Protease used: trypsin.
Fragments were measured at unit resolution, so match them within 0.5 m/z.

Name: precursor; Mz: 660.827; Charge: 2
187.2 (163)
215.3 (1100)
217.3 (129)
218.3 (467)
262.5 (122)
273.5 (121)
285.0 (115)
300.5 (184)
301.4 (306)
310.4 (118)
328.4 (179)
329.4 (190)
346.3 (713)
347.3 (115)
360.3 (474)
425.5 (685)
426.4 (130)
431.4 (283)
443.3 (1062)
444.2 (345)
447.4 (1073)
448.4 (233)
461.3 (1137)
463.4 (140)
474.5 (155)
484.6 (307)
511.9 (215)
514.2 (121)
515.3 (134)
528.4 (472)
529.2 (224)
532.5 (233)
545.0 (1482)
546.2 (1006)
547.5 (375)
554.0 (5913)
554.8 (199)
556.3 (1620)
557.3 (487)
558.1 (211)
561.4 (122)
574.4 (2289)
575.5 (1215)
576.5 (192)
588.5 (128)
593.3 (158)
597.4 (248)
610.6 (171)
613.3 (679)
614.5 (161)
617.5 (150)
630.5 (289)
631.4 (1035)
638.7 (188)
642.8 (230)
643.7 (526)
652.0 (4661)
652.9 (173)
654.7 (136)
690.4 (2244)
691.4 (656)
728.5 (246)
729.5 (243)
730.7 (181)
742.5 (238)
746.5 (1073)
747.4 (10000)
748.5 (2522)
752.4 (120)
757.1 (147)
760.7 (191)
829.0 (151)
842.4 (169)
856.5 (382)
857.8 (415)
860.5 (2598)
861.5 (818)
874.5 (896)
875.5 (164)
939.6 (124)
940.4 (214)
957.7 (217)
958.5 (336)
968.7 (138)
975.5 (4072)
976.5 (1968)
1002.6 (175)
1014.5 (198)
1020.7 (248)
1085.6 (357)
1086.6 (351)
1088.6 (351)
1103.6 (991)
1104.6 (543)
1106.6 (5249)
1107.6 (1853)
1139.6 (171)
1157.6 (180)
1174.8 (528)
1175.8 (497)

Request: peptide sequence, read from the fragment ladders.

Precursor: m/z 660.827; charge: 2+; neutral mass: 1319.639 Da.

Start at 19.018 (water plus a proton) and follow the y series from the C-terminus:
y2 218.3: +199.3 = a gap (could be A + K/Q, in either order)
y4 447.4: +229.1 = a gap (could be D + N, or K/Q + T, in either order)
y6 690.4: +243.0 = a gap (could be D + K/Q, or E + N, or G + W, or R + S, in either order)
y7 747.4: +57.0 = G
y8 860.5: +113.1 = L/I
y9 975.5: +115.0 = D
y10 1106.6: +131.1 = M
Beyond the last y ion, up to the whole peptide (MH+): 214.0 = a gap (could be D + V, or L/I + T, in either order)

Take a proton (1.007) as the start and read the b series from the N-terminus:
b2 215.3: +214.3 = a gap (could be D + V, or L/I + T, in either order)
b4 461.3: +246.0 = a gap (could be D + M, or F + V, or M(+15.99) + V, in either order)
b5 574.4: +113.1 = L/I
b6 631.4: +57.0 = G
b7 746.5: +115.1 = D
b8 874.5: +128.0 = K/Q
b10 1103.6: +229.1 = a gap (could be D + N, or K/Q + T, in either order)
b11 1174.8: +71.2 = A
The gap from the last b ion to the whole peptide (MH+, less water) is 127.8, which corresponds to K/Q

From these steps alone: <214.3>MDLGD(K/Q)<229.1>A(K/Q). Any L could be I.

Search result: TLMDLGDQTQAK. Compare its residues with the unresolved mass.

- TL: calculated 214.132, observed 214.3
- TQ: calculated 229.106, observed 229.1
Calculated mass 1319.639 Da; observed 1319.639 Da.

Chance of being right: 99%
Peak assignments: 218.3 = y2 | 447.4 = y4 | 690.4 = y6 | 747.4 = y7 | 860.5 = y8 | 975.5 = y9 | 1106.6 = y10 | 554.0 = y10^2+ | 215.3 = b2 | 461.3 = b4 | 574.4 = b5 | 631.4 = b6 | 746.5 = b7 | 874.5 = b8 | 1103.6 = b10 | 1174.8 = b11 | 1088.6 = y10-H2O | 545.0 = y10-H2O^2+ | 443.3 = b4-H2O | 556.3 = b5-H2O | 728.5 = b7-H2O | 856.5 = b8-H2O | 1085.6 = b10-H2O | 652.0 = p-H2O^2+ | 444.2 = b4-H2O M+1 | 448.4 = y4 M+1 | 557.3 = b5-H2O M+1 | 691.4 = y6 M+1 | 748.5 = y7 M+1 | 861.5 = y8 M+1 | 875.5 = b8 M+1 | 976.5 = y9 M+1 | 1104.6 = b10 M+1 | 1107.6 = y10 M+1